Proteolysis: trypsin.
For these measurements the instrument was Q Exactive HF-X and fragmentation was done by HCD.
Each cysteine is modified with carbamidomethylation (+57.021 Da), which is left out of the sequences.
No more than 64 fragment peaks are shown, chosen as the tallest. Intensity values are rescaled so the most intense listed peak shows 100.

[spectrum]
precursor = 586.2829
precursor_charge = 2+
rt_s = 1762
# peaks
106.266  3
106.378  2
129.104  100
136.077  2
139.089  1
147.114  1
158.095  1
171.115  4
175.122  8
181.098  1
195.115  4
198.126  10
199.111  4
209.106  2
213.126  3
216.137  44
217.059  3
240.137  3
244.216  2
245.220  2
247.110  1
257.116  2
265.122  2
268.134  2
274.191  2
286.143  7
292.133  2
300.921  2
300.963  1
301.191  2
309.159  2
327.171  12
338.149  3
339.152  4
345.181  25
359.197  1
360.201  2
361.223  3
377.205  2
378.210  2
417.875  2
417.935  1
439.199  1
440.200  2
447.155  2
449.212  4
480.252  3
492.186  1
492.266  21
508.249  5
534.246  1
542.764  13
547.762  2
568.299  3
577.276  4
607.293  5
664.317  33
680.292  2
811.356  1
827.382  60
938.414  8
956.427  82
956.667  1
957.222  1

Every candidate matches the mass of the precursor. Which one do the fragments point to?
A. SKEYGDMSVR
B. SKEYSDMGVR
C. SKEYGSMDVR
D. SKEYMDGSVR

Choose A, SKEYGDMSVR.

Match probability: 99%
Interpreted peaks: {"956.427": "y8", "827.382": "y7", "216.137": "b2", "664.317": "y6", "345.181": "b3", "492.266": "y4", "542.764": "y9^2", "327.171": "b3-18", "198.126": "b2-18", "938.414": "y8-18", "175.122": "y1", "607.293": "y5", "508.249": "b4", "577.276": "prec-18^2", "199.111": "b2-17", "480.252": "a4", "361.223": "y3", "274.191": "y2", "136.077": "immonium Y", "680.292": "b6", "534.246": "y9-17^2", "158.095": "y1-17"}